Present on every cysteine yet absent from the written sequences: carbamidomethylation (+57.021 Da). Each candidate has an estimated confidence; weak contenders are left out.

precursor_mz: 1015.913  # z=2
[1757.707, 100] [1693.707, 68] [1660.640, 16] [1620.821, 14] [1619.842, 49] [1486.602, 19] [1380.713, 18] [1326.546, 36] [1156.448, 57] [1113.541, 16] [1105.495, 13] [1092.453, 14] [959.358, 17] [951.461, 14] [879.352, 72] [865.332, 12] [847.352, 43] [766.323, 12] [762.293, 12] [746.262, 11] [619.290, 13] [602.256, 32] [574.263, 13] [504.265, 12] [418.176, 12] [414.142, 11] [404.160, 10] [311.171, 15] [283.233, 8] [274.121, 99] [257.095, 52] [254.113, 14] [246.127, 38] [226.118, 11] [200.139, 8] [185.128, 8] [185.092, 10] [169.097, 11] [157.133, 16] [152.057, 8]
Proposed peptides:
#1 ICPSSCGICTEM(+15.99)DKDEL | 99%
PTMs: oxidation on M12
Calculated monoisotopic mass: 2029.8101 Da
Share of listed intensity explained: 67%
Measured neutral mass: 2029.811 Da
Residues whose order the peaks leave open: C9-E11, K14-L17
Peak assignments: 185.092 is internal PS, 246.127 is a2, 274.121 is b2, 418.176 is internal SCGI, 504.265 is y4, 602.256 is y5-17, 619.290 is y5, 762.293 is b7, 766.323 is y6, 847.352 is y15-64^2+, 879.352 is y15^2+, 959.358 is y16^2+, 1092.453 is y9-64, 1156.448 is y9, 1326.546 is y11, 1486.602 is y12, 1660.640 is y14, 1693.707 is y15-64, 1757.707 is y15

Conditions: This sample is of Phaeocystis antarctica origin. The proteins underwent trypsin digestion. The instrument in this experiment was Q Exactive.